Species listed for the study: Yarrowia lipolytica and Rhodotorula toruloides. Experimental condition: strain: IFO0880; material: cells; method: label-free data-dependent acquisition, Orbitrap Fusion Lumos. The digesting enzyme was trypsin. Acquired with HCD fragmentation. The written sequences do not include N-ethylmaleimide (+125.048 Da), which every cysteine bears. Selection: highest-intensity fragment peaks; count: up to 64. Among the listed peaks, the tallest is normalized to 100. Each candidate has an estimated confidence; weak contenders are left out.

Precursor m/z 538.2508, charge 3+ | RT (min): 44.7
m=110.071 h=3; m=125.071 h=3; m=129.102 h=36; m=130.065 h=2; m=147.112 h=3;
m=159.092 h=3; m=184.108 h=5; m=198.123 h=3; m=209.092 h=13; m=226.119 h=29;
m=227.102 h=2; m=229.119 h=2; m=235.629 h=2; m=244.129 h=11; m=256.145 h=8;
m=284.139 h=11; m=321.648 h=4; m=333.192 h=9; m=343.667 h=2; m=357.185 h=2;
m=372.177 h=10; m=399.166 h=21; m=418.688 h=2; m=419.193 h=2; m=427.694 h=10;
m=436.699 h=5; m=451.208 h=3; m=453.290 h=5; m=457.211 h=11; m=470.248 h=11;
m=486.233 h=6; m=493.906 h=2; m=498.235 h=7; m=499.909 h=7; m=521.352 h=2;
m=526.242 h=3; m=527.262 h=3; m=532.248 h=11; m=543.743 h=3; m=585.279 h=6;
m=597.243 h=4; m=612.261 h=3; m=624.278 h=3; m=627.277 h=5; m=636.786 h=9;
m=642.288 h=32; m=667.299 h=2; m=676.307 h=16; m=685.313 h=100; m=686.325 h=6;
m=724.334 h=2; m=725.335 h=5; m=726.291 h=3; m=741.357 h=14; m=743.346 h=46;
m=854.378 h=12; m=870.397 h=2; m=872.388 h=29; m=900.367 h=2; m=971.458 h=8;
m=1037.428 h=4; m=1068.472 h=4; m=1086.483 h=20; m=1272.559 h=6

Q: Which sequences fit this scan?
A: DKPWDVEGTDHWK (99%)

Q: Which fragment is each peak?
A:
* 685.313 = y11 2+
* 743.346 = y6
* 129.102 = y1-H2O
* 642.288 = b5
* 226.119 = b2-H2O
* 872.388 = y7
* 399.166 = int(PWD)
* 1086.483 = y9
* 676.307 = y11-H2O 2+
* 741.357 = b6
* 854.378 = y7-H2O
* 284.139 = y4-H2O 2+
* 470.248 = y3
* 457.211 = y11 3+
* 244.129 = b2
* 532.248 = prec-H2O 3+
* 427.694 = y7-H2O 2+
* 372.177 = y6 2+
* 636.786 = y10 2+
* 333.192 = y2
* 971.458 = y8
* 498.235 = int(PWDV)
* 499.909 = y12 3+
* 1272.559 = y10
* 585.279 = y4
* 686.325 = y5
* 486.233 = y8 2+
* 725.335 = y6-H2O
* 627.277 = int(PWDVE)
* 436.699 = y7 2+
* 321.648 = b5 2+
* 1068.472 = y9-H2O
* 159.092 = immonium W
* 527.262 = b4
* 147.112 = y1
* 624.278 = b5-H2O
* 543.743 = y9 2+
* 110.071 = immonium H
* 724.334 = b6-NH3
* 870.397 = b7
* 343.667 = y5 2+
* 227.102 = b2-NH3
* 235.629 = y3 2+
* 229.119 = int(VE)